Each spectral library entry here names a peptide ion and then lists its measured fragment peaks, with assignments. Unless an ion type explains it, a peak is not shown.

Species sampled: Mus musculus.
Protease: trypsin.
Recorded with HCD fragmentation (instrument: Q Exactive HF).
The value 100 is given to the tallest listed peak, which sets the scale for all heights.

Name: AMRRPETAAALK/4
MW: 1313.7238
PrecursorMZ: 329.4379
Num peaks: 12
102.055 15 imm. E
129.102 74 y1-H2O
130.086 57 y1-NH3
147.113 100 y1
258.145 11 b4²⁺
260.197 19 y2
331.234 21 y3
352.198 15 y7²⁺
371.194 24 b6²⁺
412.712 18 b7-H2O²⁺
421.719 29 b7²⁺
457.236 22 b8²⁺
Assignment confidence: confident, 99%

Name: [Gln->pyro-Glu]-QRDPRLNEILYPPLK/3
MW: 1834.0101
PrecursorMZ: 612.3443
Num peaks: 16
101.071 27 imm. Q
102.055 21 imm. E
129.102 23 y1-H2O
130.086 24 y1-NH3
136.076 46 imm. Y
147.113 41 y1
357.250 11 y3
383.167 88 b3
454.301 35 y4
496.748 12 b8²⁺
553.291 16 b9²⁺
609.833 72 b10²⁺
691.364 100 b11²⁺
726.932 57 y12²⁺
788.414 12 b13²⁺
844.957 17 b14²⁺
Assignment confidence: confident, 99%